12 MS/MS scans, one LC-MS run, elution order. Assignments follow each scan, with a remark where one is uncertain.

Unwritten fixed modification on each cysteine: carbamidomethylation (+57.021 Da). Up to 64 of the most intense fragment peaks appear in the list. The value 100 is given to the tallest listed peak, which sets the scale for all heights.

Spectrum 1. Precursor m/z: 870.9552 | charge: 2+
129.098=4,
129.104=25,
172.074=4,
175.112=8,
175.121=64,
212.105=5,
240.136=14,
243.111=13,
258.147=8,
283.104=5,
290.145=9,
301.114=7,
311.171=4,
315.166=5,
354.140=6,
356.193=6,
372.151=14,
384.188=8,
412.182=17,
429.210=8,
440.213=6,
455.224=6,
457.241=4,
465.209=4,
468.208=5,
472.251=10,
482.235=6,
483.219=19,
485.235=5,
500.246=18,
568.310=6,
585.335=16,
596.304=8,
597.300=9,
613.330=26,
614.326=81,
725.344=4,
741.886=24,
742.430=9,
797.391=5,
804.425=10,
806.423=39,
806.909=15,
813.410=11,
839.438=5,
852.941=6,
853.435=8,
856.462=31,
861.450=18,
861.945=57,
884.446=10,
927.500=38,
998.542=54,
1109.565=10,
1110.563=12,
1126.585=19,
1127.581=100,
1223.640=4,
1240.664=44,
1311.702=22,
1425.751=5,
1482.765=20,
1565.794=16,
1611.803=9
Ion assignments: y1 (175.121), y2 (290.145), y5 (614.326), y7 (856.462), y8 (927.500), y9 (998.542), y10 (1127.581), y11 (1240.664), y12 (1311.702), y13 (1425.751), y14 (1482.765), y14^2 (741.886), y15 (1611.803), b2 (258.147), b3 (315.166), b4 (429.210), b5 (500.246), b6 (613.330), b8 (813.410), b9 (884.446), b11 (1126.585), b12 (1223.640), b15 (1565.794), y5-NH3 (597.300), y7-NH3 (839.438), y10-NH3 (1110.563), b2-H2O (240.136), b4-NH3 (412.182), b5-H2O (482.235), b5-NH3 (483.219), b6-NH3 (596.304), b7-NH3 (725.344), b11-NH3 (1109.565), a5 (472.251), a6 (585.335), p-H2O^2 (861.450), p-NH3^2 (861.945), int. GN (172.074), int. PN (212.105), int. GNA (243.111), int. EGN-H2O (283.104), int. EGN (301.114), int. GNAI (356.193), int. EGNA (372.151), int. PNID (440.213)
Match: KEGNAIEAANKPNIDR with an M+1 precursor
Assignment confidence: very high
Other contenders: n/a

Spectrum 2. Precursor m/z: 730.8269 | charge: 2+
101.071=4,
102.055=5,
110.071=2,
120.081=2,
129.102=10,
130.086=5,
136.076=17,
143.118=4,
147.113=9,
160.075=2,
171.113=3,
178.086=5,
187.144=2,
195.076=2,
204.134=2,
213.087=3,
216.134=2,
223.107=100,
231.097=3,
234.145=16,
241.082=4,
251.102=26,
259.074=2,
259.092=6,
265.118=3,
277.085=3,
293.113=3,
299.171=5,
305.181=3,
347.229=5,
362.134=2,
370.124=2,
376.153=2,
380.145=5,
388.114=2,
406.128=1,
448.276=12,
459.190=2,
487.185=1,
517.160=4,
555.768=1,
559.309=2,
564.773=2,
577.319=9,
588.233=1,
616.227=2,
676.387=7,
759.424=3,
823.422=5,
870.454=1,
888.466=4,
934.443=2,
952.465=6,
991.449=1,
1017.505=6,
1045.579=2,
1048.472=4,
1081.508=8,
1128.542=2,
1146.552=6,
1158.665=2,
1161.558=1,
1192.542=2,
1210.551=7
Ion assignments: y1 (147.113), y2 (234.145), y3 (347.229), y4 (448.276), y5 (577.319), y6 (676.387), y7 (823.422), y8 (952.465), y9 (1081.508), y10 (1210.551), b2 (251.102), b3 (380.145), y1-H2O (129.102), y1-NH3 (130.086), y2-H2O (216.134), y5-H2O (559.309), y7-CH4SO (759.424), y8-CH4SO (888.466), y9-CH4SO (1017.505), y10-CH4SO (1146.552), y10-H2O (1192.542), b3-H2O (362.134), a2 (223.107), int. ET-H2O (213.087), int. ET (231.097), int. EQ[Deamidated]-H2O (241.082), int. EM[Oxidation]-H2O (259.074), int. EQ[Deamidated] (259.092), int. YE-CO (265.118), int. EM[Oxidation] (277.085), int. YE (293.113), int. EM[Oxidation]V (376.153), int. Q[Deamidated]EM[Oxidation]-H2O (388.114), int. Q[Deamidated]EM[Oxidation] (406.128), immonium E (102.055), immonium Y (136.076)
Match: SYEQ[Deamidated]EM[Oxidation]VETLSK
Assignment confidence: very high
Other contenders: n/a

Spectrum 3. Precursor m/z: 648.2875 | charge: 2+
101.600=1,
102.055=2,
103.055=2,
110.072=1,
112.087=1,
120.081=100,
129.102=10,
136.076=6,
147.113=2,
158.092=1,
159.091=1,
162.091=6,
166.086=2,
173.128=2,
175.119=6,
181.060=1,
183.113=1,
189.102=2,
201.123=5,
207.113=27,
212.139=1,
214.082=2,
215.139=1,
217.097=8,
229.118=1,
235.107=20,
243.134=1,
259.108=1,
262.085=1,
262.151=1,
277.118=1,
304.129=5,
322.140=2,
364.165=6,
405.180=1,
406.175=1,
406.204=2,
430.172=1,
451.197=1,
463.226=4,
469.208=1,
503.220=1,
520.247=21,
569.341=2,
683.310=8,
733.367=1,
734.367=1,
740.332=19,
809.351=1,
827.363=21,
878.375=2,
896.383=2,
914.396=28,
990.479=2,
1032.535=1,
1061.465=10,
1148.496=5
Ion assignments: y1 (175.119), y2 (262.151), y4 (406.204), y5 (463.226), y6 (520.247), y7 (683.310), y8 (740.332), y9 (827.363), y10 (914.396), y11 (1061.465), y12 (1148.496), b2 (235.107), b4 (469.208), y1-NH3 (158.092), y6-NH3 (503.220), y9-H2O (809.351), y9-H2O^2 (405.180), y10-H2O (896.383), b2-H2O (217.097), b3-H2O (364.165), b4-H2O (451.197), a2 (207.113), int. SFS-H2O (304.129), int. SFS (322.140), immonium R-NH3 (112.087), immonium F (120.081), immonium Y (136.076)
Match: FSFSSGYGGGSSR
Assignment confidence: moderate
Other contenders: n/a

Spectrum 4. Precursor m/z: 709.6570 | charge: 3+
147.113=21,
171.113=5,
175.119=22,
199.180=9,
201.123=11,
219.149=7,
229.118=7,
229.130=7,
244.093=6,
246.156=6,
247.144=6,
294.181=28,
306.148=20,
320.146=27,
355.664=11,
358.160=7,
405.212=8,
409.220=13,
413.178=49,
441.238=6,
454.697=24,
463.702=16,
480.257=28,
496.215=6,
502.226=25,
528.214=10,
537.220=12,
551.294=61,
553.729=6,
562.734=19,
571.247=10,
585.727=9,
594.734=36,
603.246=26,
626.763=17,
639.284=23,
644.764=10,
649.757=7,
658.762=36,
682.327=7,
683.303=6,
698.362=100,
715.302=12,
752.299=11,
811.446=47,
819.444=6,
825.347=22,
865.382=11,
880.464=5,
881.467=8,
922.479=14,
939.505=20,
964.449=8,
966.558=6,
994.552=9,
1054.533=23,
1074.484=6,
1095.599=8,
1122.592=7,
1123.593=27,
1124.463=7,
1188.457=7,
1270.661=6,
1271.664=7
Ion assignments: y1 (175.119), y2 (246.156), y3 (409.220), y4 (480.257), y5 (551.294), y6 (698.362), y7 (811.446), y8 (939.505), y9 (1054.533), b4 (502.226), b5 (639.284), b5^2 (320.146), b6^2 (355.664), b7 (825.347), b7^2 (413.178), b8^2 (463.702), b9^2 (537.220), b10 (1188.457), b10^2 (594.734), b11^2 (658.762), b12^2 (715.302), y2-NH3 (229.130), y8-NH3 (922.479), b8-H2O^2 (454.697), b9-H2O^2 (528.214), b10-CH4SO (1124.463), b10-H2O^2 (585.727), b11-H2O^2 (649.757), int. N[Deamidated]Q (244.093)
Match: TREDHADTM[Oxidation]N[Deamidated]QLFAAYAR
Assignment confidence: very high
Other contenders: n/a

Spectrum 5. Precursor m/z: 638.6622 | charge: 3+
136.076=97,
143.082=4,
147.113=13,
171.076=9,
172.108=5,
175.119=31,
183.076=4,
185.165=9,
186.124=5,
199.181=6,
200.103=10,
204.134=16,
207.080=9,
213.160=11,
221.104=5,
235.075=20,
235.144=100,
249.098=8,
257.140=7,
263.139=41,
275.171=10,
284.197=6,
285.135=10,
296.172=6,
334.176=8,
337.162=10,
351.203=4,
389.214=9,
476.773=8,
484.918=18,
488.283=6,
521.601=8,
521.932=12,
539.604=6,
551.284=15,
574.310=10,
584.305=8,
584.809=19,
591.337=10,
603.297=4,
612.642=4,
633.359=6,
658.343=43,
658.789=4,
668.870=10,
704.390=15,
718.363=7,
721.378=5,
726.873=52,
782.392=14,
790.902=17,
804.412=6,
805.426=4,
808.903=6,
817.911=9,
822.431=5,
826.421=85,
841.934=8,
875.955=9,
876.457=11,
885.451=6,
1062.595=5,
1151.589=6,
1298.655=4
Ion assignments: y1 (175.119), y4 (591.337), y4^2 (296.172), y7^2 (476.773), y9^2 (584.809), y10^2 (658.343), y11^2 (726.873), y12^2 (790.902), y13^2 (826.421), y13^3 (551.284), y14^2 (875.955), y14^3 (584.305), b2 (263.139), b3 (334.176), y4-NH3 (574.310), y5-NH3 (721.378), y6-NH3 (822.431), y9-NH3 (1151.589), y10-NH3 (1298.655), y11-NH3^2 (718.363), y12-NH3^2 (782.392), y13-NH3^2 (817.911), a2 (235.144), int. AQ-CO (172.108), int. AQ (200.103), int. HF-CO (257.140), int. HF (285.135), int. AQH (337.162), immonium Y (136.076), y14^2 isotope (876.457)
Match: YVAQHFSELTFP[Oxidation]FRR
Assignment confidence: moderate
Other contenders: n/a

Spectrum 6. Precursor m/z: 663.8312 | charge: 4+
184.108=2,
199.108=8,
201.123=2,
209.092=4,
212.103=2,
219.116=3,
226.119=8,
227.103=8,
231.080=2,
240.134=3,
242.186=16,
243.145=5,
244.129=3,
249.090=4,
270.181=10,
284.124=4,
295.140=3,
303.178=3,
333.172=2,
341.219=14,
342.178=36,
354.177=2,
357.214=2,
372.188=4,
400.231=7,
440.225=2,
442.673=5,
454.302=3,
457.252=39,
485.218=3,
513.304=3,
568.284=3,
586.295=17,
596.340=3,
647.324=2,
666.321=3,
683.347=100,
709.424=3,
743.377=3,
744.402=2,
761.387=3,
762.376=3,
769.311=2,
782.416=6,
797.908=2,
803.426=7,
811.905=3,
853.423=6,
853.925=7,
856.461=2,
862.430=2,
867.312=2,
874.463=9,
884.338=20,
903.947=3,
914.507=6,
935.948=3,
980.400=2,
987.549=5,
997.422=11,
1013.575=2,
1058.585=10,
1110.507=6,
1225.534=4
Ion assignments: y3 (303.178), y4 (400.231), y5 (457.252), y6 (586.295), y7 (683.347), y7^2 (342.178), y8 (782.416), b2 (243.145), b3 (372.188), b7 (769.311), b8 (884.338), b8^2 (442.673), b9 (997.422), b10 (1110.507), b11 (1225.534), b14^2 (762.376), b15^2 (811.905), b16^2 (862.430), b17^2 (935.948), y5-NH3 (440.225), y6-H2O (568.284), y7-NH3 (666.321), y7-H2O^2 (333.172), b2-NH3 (226.119), b3-H2O (354.177), b8-NH3 (867.312), b9-NH3 (980.400), b16-H2O^2 (853.423), int. PE-CO (199.108), int. VT (201.123), int. PE-H2O (209.092), int. PE (227.103), int. TM[Oxidation]-H2O (231.080), int. KI (242.186), int. DK (244.129), int. TM[Oxidation] (249.090), int. IGV (270.181), int. PEG (284.124), int. IDK (357.214), b16-H2O^2 isotope (853.925)
Match: NKEENGN[Ammonia-loss]DLIDKIGVTM[Oxidation]VPEGPAGR
Assignment confidence: very low
Other contenders: NKEEN[Ammonia-loss]GNDLIDKIGVTM[Oxidation]VPEGPAGR (very low)
The site of the modification is ambiguous.

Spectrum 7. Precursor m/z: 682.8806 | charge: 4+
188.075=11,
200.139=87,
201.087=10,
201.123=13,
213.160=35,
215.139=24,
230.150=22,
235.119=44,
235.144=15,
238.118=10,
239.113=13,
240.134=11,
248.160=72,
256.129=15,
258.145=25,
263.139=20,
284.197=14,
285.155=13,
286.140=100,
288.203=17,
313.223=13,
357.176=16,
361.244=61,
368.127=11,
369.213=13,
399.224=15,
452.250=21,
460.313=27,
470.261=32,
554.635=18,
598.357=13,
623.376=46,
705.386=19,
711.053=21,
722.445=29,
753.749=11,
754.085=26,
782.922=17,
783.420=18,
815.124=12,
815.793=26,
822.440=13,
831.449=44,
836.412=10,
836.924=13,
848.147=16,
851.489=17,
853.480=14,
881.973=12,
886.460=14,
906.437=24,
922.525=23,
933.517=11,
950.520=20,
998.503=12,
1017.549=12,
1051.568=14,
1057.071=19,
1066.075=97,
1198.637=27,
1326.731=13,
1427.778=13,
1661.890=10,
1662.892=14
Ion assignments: y2 (248.160), y3 (361.244), y4 (460.313), y5 (623.376), y6 (722.445), y7 (851.489), y8 (922.525), y9 (1051.568), y10 (1198.637), y11 (1326.731), y12 (1427.778), y13^2 (782.922), y14 (1661.890), y14^2 (831.449), y14^3 (554.635), y15^2 (881.973), y18^2 (1017.549), y19^2 (1066.075), y19^3 (711.053), y20^3 (753.749), y22^3 (815.124), y23^3 (848.147), b3 (286.140), b4 (399.224), b5 (470.261), b6 (598.357), b9 (853.480), y2-H2O (230.150), y12-H2O^2 (705.386), y14-H2O^2 (822.440), y19-H2O^2 (1057.071), b5-H2O (452.250), a3 (258.145), int. AK (200.139), int. EA (201.087), int. VL (213.160), int. TI (215.139), int. PH (235.119), int. VY-CO (235.144), int. PGT-H2O (238.118), int. HT (239.113), int. PGT (256.129), int. VY (263.139), int. VLA (284.197), int. LAK (313.223), int. PGTI (369.213), y20^3 isotope (754.085), y13^2 isotope (783.420), y14 isotope (1662.892)
Match: GQ[Deamidated]VLAKPGTITPHTKFEAEVYVLTK
Assignment confidence: high
Other contenders: n/a

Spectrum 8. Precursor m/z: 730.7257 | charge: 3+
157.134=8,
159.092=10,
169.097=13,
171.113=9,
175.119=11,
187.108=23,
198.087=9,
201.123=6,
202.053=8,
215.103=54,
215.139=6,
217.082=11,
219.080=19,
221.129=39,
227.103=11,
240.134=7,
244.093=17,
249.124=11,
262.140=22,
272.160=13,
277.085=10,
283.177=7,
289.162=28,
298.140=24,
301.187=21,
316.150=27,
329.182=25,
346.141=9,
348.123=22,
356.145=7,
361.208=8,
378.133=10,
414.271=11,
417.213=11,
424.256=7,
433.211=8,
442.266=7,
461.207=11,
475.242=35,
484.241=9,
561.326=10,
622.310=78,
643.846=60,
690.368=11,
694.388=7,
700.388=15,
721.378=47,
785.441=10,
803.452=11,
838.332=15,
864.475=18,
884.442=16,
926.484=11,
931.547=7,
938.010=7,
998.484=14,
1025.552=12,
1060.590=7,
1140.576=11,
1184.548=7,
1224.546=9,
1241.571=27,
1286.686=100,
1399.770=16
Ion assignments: y2 (262.140), y3 (361.208), y5 (561.326), y6 (690.368), y7 (803.452), y8 (931.547), y9 (1060.590), y11 (1286.686), y11^2 (643.846), y12 (1399.770), y12^2 (700.388), y14^2 (785.441), y16^2 (864.475), y17^2 (938.010), b2 (215.103), b3 (316.150), y5-H2O^2 (272.160), b3-H2O (298.140), a2 (187.108), int. GTGI (329.182), int. PEE (356.145), int. PEEK (484.241)
Match: VDTFGTGIIPEEKIESLVN[Deamidated]K
Assignment confidence: very high
Other contenders: n/a

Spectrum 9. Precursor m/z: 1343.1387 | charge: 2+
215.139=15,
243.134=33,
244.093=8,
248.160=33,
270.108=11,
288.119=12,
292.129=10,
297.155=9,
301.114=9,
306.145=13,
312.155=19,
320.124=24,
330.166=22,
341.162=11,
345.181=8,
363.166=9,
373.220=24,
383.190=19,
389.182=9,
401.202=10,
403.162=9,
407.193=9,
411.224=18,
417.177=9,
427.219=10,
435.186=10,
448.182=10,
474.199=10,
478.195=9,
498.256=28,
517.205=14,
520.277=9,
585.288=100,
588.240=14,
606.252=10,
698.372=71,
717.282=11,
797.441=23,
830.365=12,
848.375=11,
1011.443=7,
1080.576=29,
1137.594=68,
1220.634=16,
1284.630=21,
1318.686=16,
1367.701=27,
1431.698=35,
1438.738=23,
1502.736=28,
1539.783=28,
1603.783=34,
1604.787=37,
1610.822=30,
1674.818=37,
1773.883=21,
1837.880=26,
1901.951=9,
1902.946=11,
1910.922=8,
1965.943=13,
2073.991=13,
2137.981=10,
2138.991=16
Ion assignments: y2 (248.160), y3 (411.224), y4 (498.256), y5 (585.288), y6 (698.372), y7 (797.441), y9 (1080.576), y10 (1137.594), y11 (1284.630), y12 (1431.698), y13 (1502.736), y14 (1603.783), y15 (1674.818), y16 (1837.880), y18 (1965.943), y20 (2137.981), b2 (243.134), b3 (330.166), b4 (401.202), b9 (848.375), b10 (1011.443), y11-CH4SO (1220.634), y12-CH4SO (1367.701), y13-CH4SO (1438.738), y14-CH4SO (1539.783), y15-CH4SO (1610.822), y16-CH4SO (1773.883), y18-CH4SO (1901.951), y20-CH4SO (2073.991), b3-H2O (312.155), b4-H2O (383.190), b9-H2O (830.365), a2 (215.139), int. DGA (244.093), int. ESA-H2O (270.108), int. ESA (288.119), int. GAY (292.129), int. GDGA (301.114), int. SAF (306.145), int. FGD (320.124), int. GPW (341.162), int. SAFG (363.166), int. AYAT (407.193), int. ESAF (435.186), y14 isotope (1604.787), y18-CH4SO isotope (1902.946), y20 isotope (2138.991)
Match: IESAFGDGAYATAFM[Oxidation]GPWVISSYTK
Assignment confidence: very high
Other contenders: n/a

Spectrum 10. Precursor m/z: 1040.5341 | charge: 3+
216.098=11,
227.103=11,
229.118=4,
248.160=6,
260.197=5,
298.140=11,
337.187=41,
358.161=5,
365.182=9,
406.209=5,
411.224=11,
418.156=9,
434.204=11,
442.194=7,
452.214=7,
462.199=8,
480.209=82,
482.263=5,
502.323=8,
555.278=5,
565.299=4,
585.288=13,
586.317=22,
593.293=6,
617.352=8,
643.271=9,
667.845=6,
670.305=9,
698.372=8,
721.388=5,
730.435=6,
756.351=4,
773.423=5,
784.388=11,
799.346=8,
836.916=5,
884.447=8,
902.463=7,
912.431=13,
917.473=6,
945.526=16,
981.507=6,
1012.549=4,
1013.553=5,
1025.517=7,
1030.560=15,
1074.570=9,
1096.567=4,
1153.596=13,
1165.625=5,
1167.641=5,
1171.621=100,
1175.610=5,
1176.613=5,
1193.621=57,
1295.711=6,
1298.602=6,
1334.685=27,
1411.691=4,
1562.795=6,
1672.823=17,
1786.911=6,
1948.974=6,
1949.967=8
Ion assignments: y2 (260.197), y4 (502.323), y5 (617.352), y6 (730.435), y8 (945.526), y9 (1074.570), y10 (1171.621), y10^2 (586.317), y11 (1334.685), y11^2 (667.845), y13 (1562.795), b7 (773.423), b9 (917.473), b10 (1030.560), b11 (1193.621), b16 (1672.823), b16^2 (836.916), b18 (1948.974), b10-H2O (1012.549), b11-H2O (1175.610), b17-H2O^2 (884.447), a11 (1165.625), int. SQ (216.098), int. PE (227.103), int. ID (229.118), int. PAE (298.140), int. LDE (358.161), int. PN[Ammonia-loss]GI (365.182), int. PAEL (411.224), int. PESQ (442.194), int. PN[Ammonia-loss]GID (480.209), int. PAELA (482.263), int. PESQL (555.278), int. PN[Ammonia-loss]GIDI (593.293), int. PESQLD (670.305), b10-H2O isotope (1013.553), b11-H2O isotope (1176.613), b18 isotope (1949.967)
Match: KYPAELAGSLYPN[Ammonia-loss]GIDIYPESQLDELIK
Assignment confidence: moderate
Other contenders: n/a

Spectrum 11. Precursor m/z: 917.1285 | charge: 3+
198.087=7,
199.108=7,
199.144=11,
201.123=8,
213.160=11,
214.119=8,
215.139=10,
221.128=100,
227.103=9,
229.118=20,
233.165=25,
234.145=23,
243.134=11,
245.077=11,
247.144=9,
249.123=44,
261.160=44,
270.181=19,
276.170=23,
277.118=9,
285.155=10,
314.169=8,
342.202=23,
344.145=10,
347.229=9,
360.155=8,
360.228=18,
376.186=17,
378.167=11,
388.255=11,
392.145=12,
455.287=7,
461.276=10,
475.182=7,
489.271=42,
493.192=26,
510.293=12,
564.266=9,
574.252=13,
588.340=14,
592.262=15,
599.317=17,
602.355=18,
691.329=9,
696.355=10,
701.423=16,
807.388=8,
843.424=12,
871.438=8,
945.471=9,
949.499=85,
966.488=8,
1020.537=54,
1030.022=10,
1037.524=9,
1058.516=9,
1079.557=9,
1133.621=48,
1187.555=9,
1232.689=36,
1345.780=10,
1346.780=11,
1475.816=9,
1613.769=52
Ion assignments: y2 (234.145), y3 (347.229), y4 (510.293), y6 (696.355), y7 (843.424), y9 (1058.516), y10 (1187.555), y14 (1613.769), y14^2 (807.388), y15^2 (871.438), y18^2 (1030.022), y19^2 (1079.557), b2 (249.123), b3 (378.167), b4 (493.192), b5 (592.262), b6 (691.329), b3-H2O (360.155), b4-H2O (475.182), b5-H2O (574.252), a2 (221.128), a5 (564.266), int. VVA (270.181), int. N[Deamidated]VV (314.169), int. EN[Deamidated]V (344.145), int. FEN[Deamidated] (392.145)
Match: TFEN[Deamidated]VVVAFKPESLENTFGEYISK
Assignment confidence: very high
Other contenders: n/a

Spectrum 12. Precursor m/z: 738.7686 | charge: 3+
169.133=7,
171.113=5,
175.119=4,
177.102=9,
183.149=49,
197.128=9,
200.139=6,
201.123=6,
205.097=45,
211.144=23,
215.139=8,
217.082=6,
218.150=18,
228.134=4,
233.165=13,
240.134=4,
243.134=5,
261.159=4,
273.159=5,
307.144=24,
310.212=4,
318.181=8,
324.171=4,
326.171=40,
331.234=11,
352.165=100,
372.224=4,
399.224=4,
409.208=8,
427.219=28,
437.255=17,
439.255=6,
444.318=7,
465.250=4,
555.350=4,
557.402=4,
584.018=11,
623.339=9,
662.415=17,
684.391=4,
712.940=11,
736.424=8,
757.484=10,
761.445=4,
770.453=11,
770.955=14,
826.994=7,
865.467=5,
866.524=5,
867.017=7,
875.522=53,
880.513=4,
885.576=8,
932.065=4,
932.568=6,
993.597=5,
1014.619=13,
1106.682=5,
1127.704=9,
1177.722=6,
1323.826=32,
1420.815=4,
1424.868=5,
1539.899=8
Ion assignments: y2 (218.150), y3 (331.234), y4 (444.318), y7 (757.484), y8 (885.576), y9 (1014.619), y10 (1127.704), y12 (1323.826), y12^2 (662.415), y13 (1424.868), y13^2 (712.940), y14 (1539.899), y14^2 (770.453), y15^2 (826.994), y16^2 (875.522), y17^2 (932.065), b2 (205.097), b3 (352.165), b4 (465.250), y2-H2O (200.139), y2-NH3 (201.123), y10-H2O^2 (555.350), y14-H2O^2 (761.445), y16-H2O^2 (866.524), a2 (177.102), a3 (324.171), a4 (437.255), int. PV-CO (169.133), int. LP-CO (183.149), int. PV (197.128), int. LP (211.144), int. IE-CO (215.139), int. DT (217.082), int. FL-CO (233.165), int. IE (243.134), int. FL (261.159), int. PVI (310.212), int. GFL (318.181), int. PID (326.171), int. PIDT (427.219), int. LPID (439.255), int. PIDTPV (623.339), y14^2 isotope (770.955), y17^2 isotope (932.568)
Match: FGFLPIDTPVIEKAE[Methyl]VLLAK
Assignment confidence: low
Other contenders: n/a

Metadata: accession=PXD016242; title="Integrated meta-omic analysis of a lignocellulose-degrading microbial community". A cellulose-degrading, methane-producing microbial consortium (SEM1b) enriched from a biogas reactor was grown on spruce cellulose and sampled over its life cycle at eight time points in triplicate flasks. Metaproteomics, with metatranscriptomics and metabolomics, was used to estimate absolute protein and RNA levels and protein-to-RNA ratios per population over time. The sample: organism: SEM1b microbial consortium (Ruminiclostridium thermocellum, Coprothermobacter proteolyticus, Methanothermobacter thermautotrophicus and others); material: cells from culture; medium: spruce cellulose medium; time: 23 h. Cleavage enzyme: trypsin. Instrument: Q Exactive; fragmentation: HCD.